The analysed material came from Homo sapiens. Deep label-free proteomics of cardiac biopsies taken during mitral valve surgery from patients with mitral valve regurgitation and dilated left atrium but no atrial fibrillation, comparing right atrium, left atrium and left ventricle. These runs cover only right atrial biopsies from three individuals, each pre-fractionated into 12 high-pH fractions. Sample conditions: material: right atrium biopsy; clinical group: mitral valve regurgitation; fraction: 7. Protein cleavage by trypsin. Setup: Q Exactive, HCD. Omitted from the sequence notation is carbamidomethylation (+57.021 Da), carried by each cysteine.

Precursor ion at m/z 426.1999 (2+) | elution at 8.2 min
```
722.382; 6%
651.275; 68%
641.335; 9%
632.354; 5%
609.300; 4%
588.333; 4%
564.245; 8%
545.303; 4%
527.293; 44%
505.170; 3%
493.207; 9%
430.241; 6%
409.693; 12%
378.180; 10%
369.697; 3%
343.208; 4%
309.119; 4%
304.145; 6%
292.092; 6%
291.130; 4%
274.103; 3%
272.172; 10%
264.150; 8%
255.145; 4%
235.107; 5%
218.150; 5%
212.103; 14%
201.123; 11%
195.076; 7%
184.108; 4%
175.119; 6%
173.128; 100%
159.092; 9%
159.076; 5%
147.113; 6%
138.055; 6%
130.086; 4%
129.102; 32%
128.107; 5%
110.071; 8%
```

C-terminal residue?
Lysine, written K.

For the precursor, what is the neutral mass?
Mass (neutral) 850.385 Da, computed as (m/z − 1.00728) × 2.

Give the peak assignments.
y1-H2O 129.10
y1-NH3 130.09
y1 147.11
int(SA) 159.08
a2 173.13
b2 201.12
y2 218.15
int(SAD) 274.10
y3 378.18
y4 493.21
y5 564.25
y6 651.28

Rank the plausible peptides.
{"SISADCAK": 0.99}
Probably co-isolated: NPNPSAPR, charge 2, m/z 426.72; its peaks: y1 175.12, b2 212.10, y2 272.17, y3 343.21, y4 430.24, y5 527.29, y6 641.34